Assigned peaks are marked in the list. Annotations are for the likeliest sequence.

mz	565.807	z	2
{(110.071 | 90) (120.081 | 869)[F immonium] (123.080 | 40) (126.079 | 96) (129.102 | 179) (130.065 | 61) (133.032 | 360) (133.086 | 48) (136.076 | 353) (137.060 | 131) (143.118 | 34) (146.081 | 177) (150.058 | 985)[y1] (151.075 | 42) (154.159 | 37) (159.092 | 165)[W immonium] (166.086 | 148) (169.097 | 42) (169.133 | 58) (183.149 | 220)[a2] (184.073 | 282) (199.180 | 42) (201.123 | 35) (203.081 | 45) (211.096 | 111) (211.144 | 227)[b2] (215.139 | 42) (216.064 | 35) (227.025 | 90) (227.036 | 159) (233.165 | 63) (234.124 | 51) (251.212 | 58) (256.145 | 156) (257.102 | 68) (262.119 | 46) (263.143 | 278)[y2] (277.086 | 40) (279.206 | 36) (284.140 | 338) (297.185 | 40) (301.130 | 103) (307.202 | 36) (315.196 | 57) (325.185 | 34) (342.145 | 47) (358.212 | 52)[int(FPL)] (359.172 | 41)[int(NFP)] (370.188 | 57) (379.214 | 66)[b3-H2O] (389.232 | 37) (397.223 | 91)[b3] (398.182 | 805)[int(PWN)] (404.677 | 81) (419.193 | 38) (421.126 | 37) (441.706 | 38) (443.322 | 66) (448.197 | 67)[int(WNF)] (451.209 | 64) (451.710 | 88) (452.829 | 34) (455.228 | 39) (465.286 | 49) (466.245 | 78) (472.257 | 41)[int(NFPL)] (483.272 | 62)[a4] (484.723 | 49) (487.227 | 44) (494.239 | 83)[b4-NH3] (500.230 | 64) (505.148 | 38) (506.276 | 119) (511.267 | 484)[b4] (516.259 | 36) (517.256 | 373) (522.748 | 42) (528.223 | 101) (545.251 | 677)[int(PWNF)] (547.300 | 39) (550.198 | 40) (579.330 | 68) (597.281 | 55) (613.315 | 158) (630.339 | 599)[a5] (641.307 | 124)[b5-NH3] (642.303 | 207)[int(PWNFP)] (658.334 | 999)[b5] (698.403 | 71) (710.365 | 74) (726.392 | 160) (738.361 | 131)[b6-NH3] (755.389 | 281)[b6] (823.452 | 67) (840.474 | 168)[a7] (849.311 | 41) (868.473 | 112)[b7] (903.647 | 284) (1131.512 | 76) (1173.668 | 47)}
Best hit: IPWNFPLLM
Chance of being right: 0.98
Mods: none; Elemental formula: C57H83N11O11S; Matched intensity: 54%; Cleavages seen: 7 of 8; Neutral mass: 1129.599 Da; Stretches of unproven order: I1-P2

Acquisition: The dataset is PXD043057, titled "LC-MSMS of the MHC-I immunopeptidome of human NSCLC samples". The specimen is from Homo sapiens. Which protease was used? None; the peptides were measured undigested. MS used: orbitrap.